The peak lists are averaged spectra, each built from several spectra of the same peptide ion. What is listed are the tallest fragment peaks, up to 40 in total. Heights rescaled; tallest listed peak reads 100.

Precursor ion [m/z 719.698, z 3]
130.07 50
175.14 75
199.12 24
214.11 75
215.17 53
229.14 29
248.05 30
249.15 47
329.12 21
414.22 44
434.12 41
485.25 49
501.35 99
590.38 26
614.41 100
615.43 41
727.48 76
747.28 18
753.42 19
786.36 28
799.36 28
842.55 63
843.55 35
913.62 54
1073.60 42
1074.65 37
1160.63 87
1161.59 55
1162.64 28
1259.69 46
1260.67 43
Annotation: 175.14 y1, 214.11 b2, 229.14 y2-NH3, 414.22 b4, 485.25 b5, 501.35 y5, 614.41 y6, 615.43 y6 M+1, 727.48 y7, 799.36 b8, 842.55 y8, 843.55 y8 M+1, 913.62 y9, 1073.60 y10, 1160.63 y11, 1161.59 y11 M+1, 1259.69 y12, 1260.67 y12 M+1
Rank 1: NVEAAC[+57.0215]PGVVSC[+57.0215]ADILALAAR, 0.99
Molecular formula: C90H153N27O30S2 | Explained intensity: 71% | Cleavages seen: 13 of 20 | Order not shown by the fragments: N1-V2, E3-A4, C6-G8, A17-A20

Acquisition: Organism: Zea mays. Fragmentation method: HCD. Expect fragment mass errors of up to 0.5 m/z.